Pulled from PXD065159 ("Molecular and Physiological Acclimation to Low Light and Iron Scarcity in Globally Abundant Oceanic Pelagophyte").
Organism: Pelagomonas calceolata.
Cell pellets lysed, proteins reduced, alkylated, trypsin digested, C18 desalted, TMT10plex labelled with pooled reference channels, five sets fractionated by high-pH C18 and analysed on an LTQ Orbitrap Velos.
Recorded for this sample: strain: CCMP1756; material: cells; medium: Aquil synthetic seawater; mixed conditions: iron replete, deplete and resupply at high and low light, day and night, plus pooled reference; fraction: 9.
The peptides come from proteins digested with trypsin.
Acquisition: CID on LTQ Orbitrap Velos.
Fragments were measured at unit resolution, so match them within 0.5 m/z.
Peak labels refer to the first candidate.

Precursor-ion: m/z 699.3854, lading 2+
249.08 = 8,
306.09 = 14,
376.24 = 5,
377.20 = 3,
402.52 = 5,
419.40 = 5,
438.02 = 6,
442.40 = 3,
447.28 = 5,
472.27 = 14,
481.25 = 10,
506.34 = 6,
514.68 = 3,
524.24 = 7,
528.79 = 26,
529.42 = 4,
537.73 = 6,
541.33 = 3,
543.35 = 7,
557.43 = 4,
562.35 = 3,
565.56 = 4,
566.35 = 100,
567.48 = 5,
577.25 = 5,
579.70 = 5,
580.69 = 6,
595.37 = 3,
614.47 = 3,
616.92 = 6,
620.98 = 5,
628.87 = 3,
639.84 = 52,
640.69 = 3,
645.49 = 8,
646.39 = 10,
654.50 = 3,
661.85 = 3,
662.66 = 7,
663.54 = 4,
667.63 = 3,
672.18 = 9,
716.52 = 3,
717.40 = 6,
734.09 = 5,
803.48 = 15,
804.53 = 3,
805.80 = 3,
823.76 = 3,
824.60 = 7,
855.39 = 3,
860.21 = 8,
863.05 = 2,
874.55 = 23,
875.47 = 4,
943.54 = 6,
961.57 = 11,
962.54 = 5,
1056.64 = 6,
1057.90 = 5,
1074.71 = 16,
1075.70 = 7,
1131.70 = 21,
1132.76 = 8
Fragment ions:
ion	m/z
y5	524.24
y6 +A	595.37
b2 +[+229.1629]-NQ	472.27
b3 +A	543.35
b5 +FL	803.48
b6 +A	874.55
b7 +S	961.57
b8 +L	1074.71
b9 +G	1131.70
y3-18	306.09
y5-18	506.34
y6-18	577.25
b7-18	943.54
b8-18	1056.64
b5 iso1	804.53
b6 iso1	875.47
b7 iso1	962.54
b8 iso1	1075.70
b9 iso1	1132.76
Ranking:
  [+229.1629]-NQAFLASLGFT	99%
Elemental formula: C62[13C]4H101N14[15N]O18
Calculated monoisotopic mass: 1396.7554 Da
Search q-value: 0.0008
Organism: Pelagomonas calceolata
Observed mass: 1396.756 Da